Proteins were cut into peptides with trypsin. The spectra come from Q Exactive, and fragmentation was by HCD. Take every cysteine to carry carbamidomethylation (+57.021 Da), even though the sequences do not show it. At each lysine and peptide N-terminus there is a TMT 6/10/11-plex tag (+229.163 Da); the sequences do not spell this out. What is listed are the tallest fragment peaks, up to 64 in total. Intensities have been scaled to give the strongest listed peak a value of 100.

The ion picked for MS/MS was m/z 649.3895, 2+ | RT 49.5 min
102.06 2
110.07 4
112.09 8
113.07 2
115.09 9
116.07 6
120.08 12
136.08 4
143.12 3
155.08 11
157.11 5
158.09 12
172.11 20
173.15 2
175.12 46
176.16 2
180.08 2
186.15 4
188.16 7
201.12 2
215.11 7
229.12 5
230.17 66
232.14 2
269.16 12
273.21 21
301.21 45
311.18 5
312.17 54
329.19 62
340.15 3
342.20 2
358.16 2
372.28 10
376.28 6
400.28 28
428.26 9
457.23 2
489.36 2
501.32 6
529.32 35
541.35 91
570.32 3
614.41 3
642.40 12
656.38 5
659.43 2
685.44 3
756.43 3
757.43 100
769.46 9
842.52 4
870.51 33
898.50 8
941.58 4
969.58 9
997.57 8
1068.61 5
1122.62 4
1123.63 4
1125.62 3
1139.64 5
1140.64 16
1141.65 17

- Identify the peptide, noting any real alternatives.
  - AVELDLVPGR [99%]

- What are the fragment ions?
  E immonium: 102.06
R-NH3 immonium: 112.09
int. PG: 155.08
y(1)-H2O: 157.11
y(1)-NH3: 158.09
y(1): 175.12
int. VE-CO: 201.12
y(2)-NH3: 215.11
int. VE: 229.12
intact tag: 230.17
y(2): 232.14
a(1): 273.21
b(1): 301.21
y(3)-H2O: 311.18
y(3)-NH3: 312.17
y(3): 329.19
int. ELD-H2O: 340.15
int. VEL: 342.20
int. ELD: 358.16
a(2): 372.28
b(2): 400.28
y(4): 428.26
int. VELD: 457.23
a(3): 501.32
b(3): 529.32
y(5): 541.35
a(4): 614.41
b(4): 642.40
y(6): 656.38
b(5): 757.43
y(7): 769.46
a(6): 842.52
b(6): 870.51
y(8): 898.50
a(7): 941.58
b(7): 969.58
y(9): 997.57